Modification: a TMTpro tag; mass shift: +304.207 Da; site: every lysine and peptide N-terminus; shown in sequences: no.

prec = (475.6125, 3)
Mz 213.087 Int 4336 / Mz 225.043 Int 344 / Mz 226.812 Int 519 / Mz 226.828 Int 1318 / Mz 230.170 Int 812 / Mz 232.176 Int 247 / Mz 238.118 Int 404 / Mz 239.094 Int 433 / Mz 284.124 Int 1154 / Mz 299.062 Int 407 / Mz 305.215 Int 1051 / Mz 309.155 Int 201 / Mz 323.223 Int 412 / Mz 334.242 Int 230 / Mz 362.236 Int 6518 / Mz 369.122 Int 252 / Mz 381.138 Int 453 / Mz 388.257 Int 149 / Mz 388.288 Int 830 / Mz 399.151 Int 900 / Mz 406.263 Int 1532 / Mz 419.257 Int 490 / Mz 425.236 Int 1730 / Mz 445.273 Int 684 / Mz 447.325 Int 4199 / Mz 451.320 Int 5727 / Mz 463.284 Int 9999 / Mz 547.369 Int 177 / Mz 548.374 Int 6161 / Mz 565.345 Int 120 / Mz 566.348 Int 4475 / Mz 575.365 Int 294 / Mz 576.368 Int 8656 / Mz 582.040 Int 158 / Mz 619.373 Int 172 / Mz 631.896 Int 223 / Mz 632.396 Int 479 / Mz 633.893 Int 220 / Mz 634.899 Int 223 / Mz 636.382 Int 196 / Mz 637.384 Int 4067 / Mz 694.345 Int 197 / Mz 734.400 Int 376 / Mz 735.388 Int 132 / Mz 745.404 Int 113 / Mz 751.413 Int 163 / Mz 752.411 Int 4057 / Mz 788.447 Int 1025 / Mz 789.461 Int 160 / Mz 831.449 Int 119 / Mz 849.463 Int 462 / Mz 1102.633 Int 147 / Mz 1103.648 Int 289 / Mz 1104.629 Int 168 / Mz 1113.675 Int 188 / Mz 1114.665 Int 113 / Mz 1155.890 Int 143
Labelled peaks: y1 = 451.320, y2 = 566.348, y3 = 637.384, y4 = 752.411, y5 = 849.463, y5^2 = 425.236, b1 = 406.263, b2 = 463.284, b3 = 576.368, b5 = 788.447, y3-18 = 619.373, y4-18 = 734.400, y4-17 = 735.388, y5-18 = 831.449, b2-18 = 445.273, a3 = 548.374, int(PD) = 213.087, int(PDA) = 284.124, int(PDAD) = 399.151, cleaved tag = 305.215
Best match: TGIPDADK (confidence 99%)
Modified residues: only the fixed ones
Precursor mass error: -0.8 ppm
Share of listed intensity explained: 72%
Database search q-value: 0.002
Neutral mass: 1423.816 Da

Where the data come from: Proteolytic enzyme: trypsin. The instrument was Orbitrap Fusion Lumos.